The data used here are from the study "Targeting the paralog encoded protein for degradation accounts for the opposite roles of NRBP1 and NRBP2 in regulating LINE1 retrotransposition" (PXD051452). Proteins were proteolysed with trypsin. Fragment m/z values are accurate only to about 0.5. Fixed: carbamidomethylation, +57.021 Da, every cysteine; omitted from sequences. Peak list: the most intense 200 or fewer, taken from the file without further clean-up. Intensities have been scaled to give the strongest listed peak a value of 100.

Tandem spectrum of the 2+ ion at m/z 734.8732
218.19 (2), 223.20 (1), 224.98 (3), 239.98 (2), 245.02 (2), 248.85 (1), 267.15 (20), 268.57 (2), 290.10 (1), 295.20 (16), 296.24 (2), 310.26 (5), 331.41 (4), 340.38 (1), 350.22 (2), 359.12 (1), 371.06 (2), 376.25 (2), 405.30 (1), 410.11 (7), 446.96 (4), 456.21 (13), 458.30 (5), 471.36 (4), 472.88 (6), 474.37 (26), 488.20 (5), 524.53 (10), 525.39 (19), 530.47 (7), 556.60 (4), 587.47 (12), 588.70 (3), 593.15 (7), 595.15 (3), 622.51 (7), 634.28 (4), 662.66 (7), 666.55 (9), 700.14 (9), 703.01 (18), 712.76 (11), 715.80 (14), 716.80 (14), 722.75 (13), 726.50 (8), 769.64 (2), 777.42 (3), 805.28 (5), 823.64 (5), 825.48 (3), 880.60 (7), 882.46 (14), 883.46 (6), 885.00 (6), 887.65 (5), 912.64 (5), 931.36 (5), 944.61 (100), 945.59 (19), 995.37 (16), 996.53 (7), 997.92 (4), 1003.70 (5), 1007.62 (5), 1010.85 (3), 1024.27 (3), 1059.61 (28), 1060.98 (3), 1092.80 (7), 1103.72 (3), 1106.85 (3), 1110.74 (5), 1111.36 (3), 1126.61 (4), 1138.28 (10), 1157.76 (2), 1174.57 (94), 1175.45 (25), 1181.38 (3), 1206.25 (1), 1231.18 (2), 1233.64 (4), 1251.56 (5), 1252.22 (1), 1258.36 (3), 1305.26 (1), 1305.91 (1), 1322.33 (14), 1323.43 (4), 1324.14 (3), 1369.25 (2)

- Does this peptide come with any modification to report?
  Yes, record oxidation on M6 and methylation on E9.

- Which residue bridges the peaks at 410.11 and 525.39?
  The difference is 115.28, which corresponds to aspartate (D), residue mass 115.03.

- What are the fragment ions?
  218.19 y2, 331.41 y3, 474.37 y4, 587.47 y5, 944.61 y8, 472.88 y8 2+, 1059.61 y9, 530.47 y9 2+, 1174.57 y10, 295.20 b2, 410.11 b3, 525.39 b4, 882.46 b7, 995.37 b8, 1251.56 b10, 456.21 y4-H2O, 1233.64 b10-H2O, 267.15 a2, 883.46 b7 iso1, 945.59 y8 iso1, 996.53 b8 iso1, 1175.45 y10 iso1

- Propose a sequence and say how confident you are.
  FFDDPM[Oxidation]LLE[Methyl]LAK (85%)

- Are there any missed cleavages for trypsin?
  No, none.